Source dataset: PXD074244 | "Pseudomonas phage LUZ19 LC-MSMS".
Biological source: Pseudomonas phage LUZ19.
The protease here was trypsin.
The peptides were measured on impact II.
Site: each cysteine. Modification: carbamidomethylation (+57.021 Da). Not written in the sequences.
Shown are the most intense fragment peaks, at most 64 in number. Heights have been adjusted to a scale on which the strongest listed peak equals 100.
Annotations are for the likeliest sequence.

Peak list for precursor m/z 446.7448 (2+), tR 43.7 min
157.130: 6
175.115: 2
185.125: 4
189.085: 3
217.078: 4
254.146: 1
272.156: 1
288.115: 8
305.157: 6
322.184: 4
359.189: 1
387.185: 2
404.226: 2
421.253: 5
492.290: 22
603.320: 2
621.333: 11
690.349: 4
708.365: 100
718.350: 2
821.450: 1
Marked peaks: a2 157.130 | y1 175.115 | b2 185.125 | b3-H2O 254.146 | b3 272.156 | int. SEA 288.115 | y2-NH3 305.157 | y2 322.184 | int. SEAV 387.185 | y3-NH3 404.226 | y3 421.253 | y4 492.290 | y5-H2O 603.320 | y5 621.333 | y6-H2O 690.349 | y6 708.365 | y7 821.450
Ranking:
1. AISEAVFR (prob. 99%)
Modifications: none
Theoretical neutral mass: 891.4814 Da
Precursor mass error: -7.1 ppm
Matched intensity: 95%
Cleavages seen: 7 of 7
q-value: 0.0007
Protein match: Internal virion protein (gp37, A9J7C5)
Species: Pseudomonas phage
Neutral mass: 891.475 Da